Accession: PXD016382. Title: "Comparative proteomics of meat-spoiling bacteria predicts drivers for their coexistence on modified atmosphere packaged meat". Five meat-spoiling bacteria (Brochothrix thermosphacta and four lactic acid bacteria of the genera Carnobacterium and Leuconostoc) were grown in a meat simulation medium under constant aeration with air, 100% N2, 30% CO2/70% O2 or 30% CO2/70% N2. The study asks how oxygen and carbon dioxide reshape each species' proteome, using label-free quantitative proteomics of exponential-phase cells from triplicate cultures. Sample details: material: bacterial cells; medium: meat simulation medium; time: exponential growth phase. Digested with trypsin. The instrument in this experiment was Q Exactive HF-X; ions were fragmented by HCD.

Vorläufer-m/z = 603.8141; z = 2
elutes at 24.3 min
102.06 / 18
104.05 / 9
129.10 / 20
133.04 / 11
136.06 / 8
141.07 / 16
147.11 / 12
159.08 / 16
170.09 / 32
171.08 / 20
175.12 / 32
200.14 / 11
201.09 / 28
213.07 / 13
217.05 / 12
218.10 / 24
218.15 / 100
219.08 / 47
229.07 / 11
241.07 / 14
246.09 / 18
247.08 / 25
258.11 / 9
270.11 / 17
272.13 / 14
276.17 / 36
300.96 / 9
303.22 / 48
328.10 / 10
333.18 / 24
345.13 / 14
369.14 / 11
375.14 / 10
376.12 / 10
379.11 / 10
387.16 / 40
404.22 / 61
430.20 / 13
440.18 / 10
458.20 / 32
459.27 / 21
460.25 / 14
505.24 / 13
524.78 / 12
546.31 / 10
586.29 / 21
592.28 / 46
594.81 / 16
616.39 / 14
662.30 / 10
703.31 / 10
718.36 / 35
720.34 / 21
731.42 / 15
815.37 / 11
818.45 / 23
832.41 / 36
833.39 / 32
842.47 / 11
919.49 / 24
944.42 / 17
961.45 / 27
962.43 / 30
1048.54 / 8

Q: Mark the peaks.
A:
ion	m/z
y1 +R	175.12
y2 +K	303.22
y5 +VVD	616.39
y6 +D	731.42
y7 +S	818.45
y8 +T	919.49
y8^2	460.25
y9 +E	1048.54
y9^2	524.78
b2 +GT	159.08
b2-H2O	141.07
b3-H2O	270.11
b5-H2O	458.20
prec-H2O^2	594.81
immonium E	102.06

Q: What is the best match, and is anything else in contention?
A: GTETSDVVDKR
How sure: good